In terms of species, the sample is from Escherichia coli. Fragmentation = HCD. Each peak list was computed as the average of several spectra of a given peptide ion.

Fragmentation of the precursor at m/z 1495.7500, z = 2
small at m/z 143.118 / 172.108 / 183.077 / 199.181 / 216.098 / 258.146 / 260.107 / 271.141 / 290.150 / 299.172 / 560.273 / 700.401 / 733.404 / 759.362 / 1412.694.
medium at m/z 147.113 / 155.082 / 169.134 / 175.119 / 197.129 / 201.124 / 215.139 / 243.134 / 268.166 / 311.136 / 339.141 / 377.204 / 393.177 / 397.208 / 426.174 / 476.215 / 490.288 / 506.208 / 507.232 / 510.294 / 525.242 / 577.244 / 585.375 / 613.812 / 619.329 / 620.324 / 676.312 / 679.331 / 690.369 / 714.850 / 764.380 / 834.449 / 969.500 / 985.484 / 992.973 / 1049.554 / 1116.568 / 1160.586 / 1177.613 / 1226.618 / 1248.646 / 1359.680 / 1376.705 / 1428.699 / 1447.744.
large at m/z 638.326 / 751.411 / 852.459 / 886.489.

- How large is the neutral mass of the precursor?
  Evaluating 2 × (m/z − 1.00728) gives 2989.485 Da.

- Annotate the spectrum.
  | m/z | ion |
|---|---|
| 147.113 | y1 |
| 377.204 | y3 |
| 490.288 | y4 |
| 619.329 | y5 |
| 690.369 | y6 |
| 886.489 | y8 |
| 1049.554 | y9 |
| 1177.613 | y10 |
| 1248.646 | y11 |
| 1376.705 | y12 |
| 1447.744 | y13 |
| 339.141 | b3 |
| 426.174 | b4 |
| 525.242 | b5 |
| 638.326 | b6 |
| 751.411 | b7 |
| 852.459 | b8 |
| 1226.618 | b12 |
| 258.146 | y2-H2O |
| 1160.586 | y10-NH3 |
| 1359.680 | y12-NH3 |
| 507.232 | b5-H2O |
| 733.404 | b7-H2O |
| 834.449 | b8-H2O |
| 155.082 | int. PG |
| 169.134 | int. PV-CO |
| 197.129 | int. PV |
| 215.139 | int. IT |
| 243.134 | int. EI |
| 268.166 | int. PVA |
| 271.141 | int. AQA |
| 299.172 | int. VAQ |
| 397.208 | int. PVAE |
| 510.294 | int. PVAEI |
| 620.324 | y5 isotope |

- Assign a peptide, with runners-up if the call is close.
  NSHSVIITPGYGM[Oxidation]AVAQAQYPVAEITEK
P(correct): 99%

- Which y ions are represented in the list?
  y1, y3, y4, y5, y6, y8, y9, y10, y11, y12 and y13.